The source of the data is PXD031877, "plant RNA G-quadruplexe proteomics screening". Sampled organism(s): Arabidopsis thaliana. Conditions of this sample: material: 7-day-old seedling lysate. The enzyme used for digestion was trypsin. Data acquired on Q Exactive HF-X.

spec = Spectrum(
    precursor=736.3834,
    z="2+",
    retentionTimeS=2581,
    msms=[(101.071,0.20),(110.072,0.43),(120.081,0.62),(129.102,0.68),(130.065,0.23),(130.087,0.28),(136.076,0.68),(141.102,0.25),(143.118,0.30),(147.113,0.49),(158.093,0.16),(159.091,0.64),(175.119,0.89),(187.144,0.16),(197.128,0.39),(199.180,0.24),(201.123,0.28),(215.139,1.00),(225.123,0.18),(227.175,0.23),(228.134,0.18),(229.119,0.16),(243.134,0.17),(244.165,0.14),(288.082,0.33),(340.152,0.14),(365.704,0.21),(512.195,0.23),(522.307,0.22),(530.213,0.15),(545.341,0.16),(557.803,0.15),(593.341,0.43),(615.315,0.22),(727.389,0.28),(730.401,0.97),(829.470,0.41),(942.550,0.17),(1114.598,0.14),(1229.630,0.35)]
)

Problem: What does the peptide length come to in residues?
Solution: It contains 13 residues.

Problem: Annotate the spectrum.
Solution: y1 +R 175.119, y4 +YLA 522.307, y5 +A 593.341, y6 +H 730.401, y6++ 365.704, y7 +V 829.470, y8 +L 942.550, y10 +GD 1114.598, y10++ 557.803, y11 +D 1229.630, y11++ 615.315, b2 +EI 243.134, b5 +DGD 530.213, y1-NH3 158.093, b2-H2O 225.123, b3-H2O 340.152, b5-H2O 512.195, a2 215.139, internal ID-CO 201.123, internal ID 229.119, internal DGD 288.082, immonium H 110.072, immonium Y 136.076

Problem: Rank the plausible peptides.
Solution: EIDGDLVHAYLAR (confidence 99%)

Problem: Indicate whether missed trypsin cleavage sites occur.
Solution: None present.

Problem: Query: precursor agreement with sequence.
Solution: Theory gives m/z 736.3806; the error is then +3.8 ppm.